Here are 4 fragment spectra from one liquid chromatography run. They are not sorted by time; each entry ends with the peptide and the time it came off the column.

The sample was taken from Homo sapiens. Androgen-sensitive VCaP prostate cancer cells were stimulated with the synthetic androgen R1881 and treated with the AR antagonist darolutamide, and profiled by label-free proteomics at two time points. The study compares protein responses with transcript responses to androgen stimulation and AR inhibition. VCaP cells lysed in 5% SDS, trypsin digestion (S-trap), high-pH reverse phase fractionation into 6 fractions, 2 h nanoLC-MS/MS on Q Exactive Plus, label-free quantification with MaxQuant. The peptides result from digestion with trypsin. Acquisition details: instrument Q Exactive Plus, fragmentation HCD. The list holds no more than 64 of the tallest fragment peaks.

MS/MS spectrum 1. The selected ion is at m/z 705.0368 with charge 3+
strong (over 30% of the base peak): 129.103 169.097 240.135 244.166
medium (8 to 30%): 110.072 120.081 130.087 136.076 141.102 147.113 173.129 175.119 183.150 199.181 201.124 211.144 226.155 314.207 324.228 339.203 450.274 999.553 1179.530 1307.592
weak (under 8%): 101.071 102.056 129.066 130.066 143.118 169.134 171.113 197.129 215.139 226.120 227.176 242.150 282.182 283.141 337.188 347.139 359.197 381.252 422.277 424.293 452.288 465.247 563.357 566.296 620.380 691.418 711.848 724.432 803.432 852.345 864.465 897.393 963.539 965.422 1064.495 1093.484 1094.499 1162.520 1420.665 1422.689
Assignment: PAAPLIGAPANSEDTHLVDPK
Assignment confidence: high
Labelled peaks: 244.166 [y2], 169.097 [b2], 129.103 [y1-H2O], 240.135 [b3], 211.144 [int PL], 147.113 [y1], 183.150 [int PL-CO], 226.155 [y2-H2O], 141.102 [a2], 450.274 [b5], 110.072 [Imm-H], 339.203 [int IGAP], 199.181 [int LI-CO], 130.087 [y1-NH3], 324.228 [int PLI], 101.071 [int GA-CO], 452.288 [int PLIGA], 1422.689 [y13], 422.277 [a5], 359.197 [y3], 102.056 [Imm-E], 283.141 [int PAN], 337.188 [b4], 282.182 [int APL], 711.848 [y13²⁺], 143.118 [int IG-CO], 171.113 [int IG], 563.357 [b6], 691.418 [b8], 226.120 [int GAP], 242.150 [int IGA], 620.380 [b7], 465.247 [int HLVD], 227.176 [int LI], 381.252 [int PLIG], 129.066 [int GA]
Recorded at 56.4 min

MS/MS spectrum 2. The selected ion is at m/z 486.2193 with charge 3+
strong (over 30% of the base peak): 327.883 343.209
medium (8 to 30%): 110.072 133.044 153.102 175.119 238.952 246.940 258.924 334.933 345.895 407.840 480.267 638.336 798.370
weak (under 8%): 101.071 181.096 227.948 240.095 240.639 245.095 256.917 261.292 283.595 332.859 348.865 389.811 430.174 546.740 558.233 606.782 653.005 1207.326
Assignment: PM(+15.99)GQQTC(+57.02)SAHPAR
Assignment confidence: high
Labelled peaks: 343.209 [y3], 110.072 [Imm-H], 175.119 [y1], 638.336 [y6], 480.267 [y4], 798.370 [y7], 133.044 [Imm-C(cam)], 430.174 [b4], 181.096 [b2-CH4SO], 240.639 [y4²⁺], 245.095 [b2], 558.233 [b5], 606.782 [y11²⁺], 101.071 [Imm-Q]
Recorded at 18.4 min

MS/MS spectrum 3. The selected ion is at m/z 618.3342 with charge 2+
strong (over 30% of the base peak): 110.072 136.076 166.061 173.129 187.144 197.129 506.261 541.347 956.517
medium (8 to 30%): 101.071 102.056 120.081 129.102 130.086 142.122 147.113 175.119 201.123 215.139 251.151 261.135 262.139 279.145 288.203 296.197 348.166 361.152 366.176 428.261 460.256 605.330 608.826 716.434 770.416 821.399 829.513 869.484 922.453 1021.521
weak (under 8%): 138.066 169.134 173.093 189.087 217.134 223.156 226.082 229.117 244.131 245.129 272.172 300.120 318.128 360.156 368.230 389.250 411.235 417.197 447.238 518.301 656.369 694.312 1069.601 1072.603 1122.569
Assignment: ITVTSEVPFS(+27.99)K
Assignment confidence: fairly high
Labelled peaks: 506.261 [y4], 956.517 [b9-H2O], 197.129 [b2-H2O], 187.144 [a2], 215.139 [b2], 120.081 [Imm-F], 129.102 [y1-H2O], 922.453 [y8], 147.113 [y1], 821.399 [y7], 296.197 [b3-H2O], 605.330 [y5], 1021.521 [y9], 262.139 [y2], 130.086 [y1-NH3], 102.056 [Imm-E], 417.197 [int VTSE], 318.128 [int TSE], 300.120 [int TSE-H2O], 1122.569 [y10], 360.156 [int PFS(+27.99)], 244.131 [y2-H2O]
Recorded at 60.7 min

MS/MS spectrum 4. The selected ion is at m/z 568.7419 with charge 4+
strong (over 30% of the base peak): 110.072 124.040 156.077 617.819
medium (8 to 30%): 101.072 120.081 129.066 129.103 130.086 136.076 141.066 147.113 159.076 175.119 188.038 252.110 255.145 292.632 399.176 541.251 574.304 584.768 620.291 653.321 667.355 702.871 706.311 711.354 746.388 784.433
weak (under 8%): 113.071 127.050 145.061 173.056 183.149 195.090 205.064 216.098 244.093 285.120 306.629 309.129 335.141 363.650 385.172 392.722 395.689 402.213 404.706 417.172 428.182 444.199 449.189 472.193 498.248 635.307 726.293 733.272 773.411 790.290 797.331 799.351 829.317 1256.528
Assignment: GM(+15.99)GGHGYGGAGDASSGFHGGHFVH
Assignment confidence: high
Labelled peaks: 156.077 [y1], 110.072 [Imm-H], 136.076 [Imm-Y], 120.081 [Imm-F], 255.145 [y2], 653.321 [y6], 706.311 [y14²⁺], 584.768 [y11²⁺], 620.291 [y12²⁺], 141.066 [b2-CH4SO], 252.110 [int GGH], 399.176 [int GFHG], 541.251 [y10²⁺], 395.689 [y7²⁺], 244.093 [int AGD], 790.290 [b9], 449.189 [b6-CH4SO], 726.293 [b9-CH4SO], 733.272 [b8], 797.331 [b10-CH4SO], 309.129 [int GGHG], 205.064 [b2], 402.213 [y3]
Recorded at 34.1 min